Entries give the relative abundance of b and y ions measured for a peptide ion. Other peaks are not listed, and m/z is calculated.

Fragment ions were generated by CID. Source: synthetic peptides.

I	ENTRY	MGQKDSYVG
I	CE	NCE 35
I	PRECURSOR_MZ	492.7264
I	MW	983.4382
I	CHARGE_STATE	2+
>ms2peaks
175.108 6 "y2"
189.069 1 "b2"
223.115 1 "b4++"
317.128 3 "b3"
338.171 2 "y3"
398.695 3 "y7++"
405.676 13 "b7++"
425.203 3 "y4"
445.223 3 "b4"
455.210 100 "b8++"
540.230 2 "y5"
560.250 5 "b5"
647.282 7 "b6"
668.325 6 "y6"
796.384 3 "y7"
810.345 65 "b7"
853.405 9 "y8"
//

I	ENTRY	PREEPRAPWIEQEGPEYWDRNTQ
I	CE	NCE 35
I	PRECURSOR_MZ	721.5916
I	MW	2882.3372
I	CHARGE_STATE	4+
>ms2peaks
410.191 6 "y6++"
491.723 8 "y7++"
512.246 12 "b4"
518.268 6 "y4"
540.271 8 "b13+++"
559.278 16 "b14+++"
560.288 6 "b9++"
591.629 4 "b15+++"
604.770 16 "y9++"
616.830 10 "b10++"
633.295 33 "y5"
634.643 78 "b16+++"
681.352 71 "b11++"
688.997 100 "b17+++"
697.802 4 "y11++"
745.381 20 "b12++"
751.024 31 "b18+++"
789.366 31 "b19+++"
791.373 2 "y19+++"
809.902 45 "b13++"
819.374 27 "y6"
838.413 71 "b14++"
841.400 24 "b20+++"
879.414 47 "b21+++"
951.461 67 "b16++"
982.438 8 "y7"
1024.461 2 "y16++"
1032.992 43 "b17++"
1183.545 2 "b19++"
//

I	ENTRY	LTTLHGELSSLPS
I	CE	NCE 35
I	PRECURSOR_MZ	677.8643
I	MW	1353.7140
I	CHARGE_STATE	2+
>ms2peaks
203.103 22 "y2"
316.187 3 "y3"
490.251 2 "y5"
520.275 3 "y10++"
566.330 2 "b5"
576.817 8 "b11++"
603.335 3 "y6"
621.322 3 "y12++"
623.351 1 "b6"
625.343 14 "b12++"
752.394 3 "b7"
789.399 1 "y8"
865.478 9 "b8"
952.510 4 "b9"
1039.542 7 "y10"
1152.626 100 "b11"
//

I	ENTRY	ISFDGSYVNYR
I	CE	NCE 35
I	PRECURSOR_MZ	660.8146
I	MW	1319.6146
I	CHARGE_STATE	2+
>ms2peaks
201.123 2 "b2"
338.182 4 "y2"
452.225 10 "y3"
463.219 4 "b4"
487.222 2 "y8++"
520.240 2 "b5"
551.294 16 "y4"
560.757 100 "y9++"
604.273 9 "y10++"
607.272 1 "b6"
714.357 10 "y5"
770.336 1 "b7"
801.389 8 "y6"
858.410 9 "y7"
869.404 1 "b8"
973.437 25 "y8"
1120.506 7 "y9"
1207.538 3 "y10"
//

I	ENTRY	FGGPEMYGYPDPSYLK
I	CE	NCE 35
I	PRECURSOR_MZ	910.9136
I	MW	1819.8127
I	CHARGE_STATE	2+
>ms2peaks
423.260 3 "y3"
488.214 4 "b5"
510.292 1 "y4"
601.790 7 "y10++"
607.345 78 "y5"
619.254 14 "b6"
667.310 1 "y11++"
722.372 3 "y6"
780.358 21 "y13++"
782.318 31 "b7"
808.869 22 "y14++"
819.425 100 "y7"
839.339 11 "b8"
982.488 20 "y8"
1002.403 49 "b9"
1039.510 84 "y9"
1099.455 2 "b10"
1202.573 57 "y10"
1214.482 47 "b11"
1333.613 13 "y11"
1398.567 3 "b13"
1462.656 2 "y12"
1561.630 5 "b14"
1674.714 6 "b15"
//

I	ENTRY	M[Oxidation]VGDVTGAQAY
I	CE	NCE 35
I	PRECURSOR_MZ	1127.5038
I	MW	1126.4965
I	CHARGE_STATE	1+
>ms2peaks
381.177 1 "y3"
419.159 3 "b4"
509.235 2 "y5"
518.228 4 "b5"
610.283 17 "y6"
619.276 8 "b6"
676.297 5 "b7"
709.352 5 "y7"
747.334 22 "b8"
824.378 1 "y8"
875.393 51 "b9"
881.400 10 "y9"
946.430 100 "b10"
//

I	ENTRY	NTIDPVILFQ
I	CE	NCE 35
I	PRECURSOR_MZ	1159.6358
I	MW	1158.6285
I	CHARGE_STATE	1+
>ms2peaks
444.209 15 "b4"
520.313 27 "y4"
541.262 6 "b5"
640.330 30 "b6"
716.434 88 "y6"
753.414 100 "b7"
831.461 18 "y7"
866.498 76 "b8"
1013.567 45 "b9"
//

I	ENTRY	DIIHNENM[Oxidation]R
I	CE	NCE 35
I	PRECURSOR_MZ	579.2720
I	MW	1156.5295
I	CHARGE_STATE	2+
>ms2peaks
229.118 12 "b2"
342.202 4 "b3"
408.674 100 "y6++"
436.197 12 "y3"
465.217 75 "y7++"
479.261 27 "b4"
521.759 20 "y8++"
565.240 16 "y4"
593.304 8 "b5"
679.283 65 "y5"
722.347 10 "b6"
816.342 47 "y6"
929.426 8 "y7"
983.425 4 "b8"
//

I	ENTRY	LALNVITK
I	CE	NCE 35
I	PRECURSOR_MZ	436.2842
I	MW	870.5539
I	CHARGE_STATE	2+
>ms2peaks
147.113 3 "y1"
185.128 33 "b2"
248.160 7 "y2"
298.213 4 "b3"
344.224 7 "y6++"
361.245 5 "y3"
379.742 2 "y7++"
412.255 2 "b4"
460.313 5 "y4"
511.324 4 "b5"
574.356 18 "y5"
624.408 4 "b6"
687.440 100 "y6"
725.456 2 "b7"
758.477 16 "y7"
//

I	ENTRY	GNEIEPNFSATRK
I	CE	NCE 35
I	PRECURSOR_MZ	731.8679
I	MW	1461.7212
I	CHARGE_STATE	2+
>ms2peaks
301.114 10 "b3"
404.262 1 "y3"
412.225 4 "y7++"
414.198 4 "b4"
460.751 8 "y8++"
475.299 3 "y4"
525.272 3 "y9++"
543.241 6 "b5"
562.331 8 "y5"
581.814 9 "y10++"
640.294 1 "b6"
646.336 6 "y11++"
658.815 2 "b12++"
703.357 1 "y12++"
709.399 6 "y6"
823.442 2 "y7"
901.405 1 "b8"
920.495 100 "y8"
1049.537 32 "y9"
1162.621 5 "y10"
1316.623 2 "b12"
//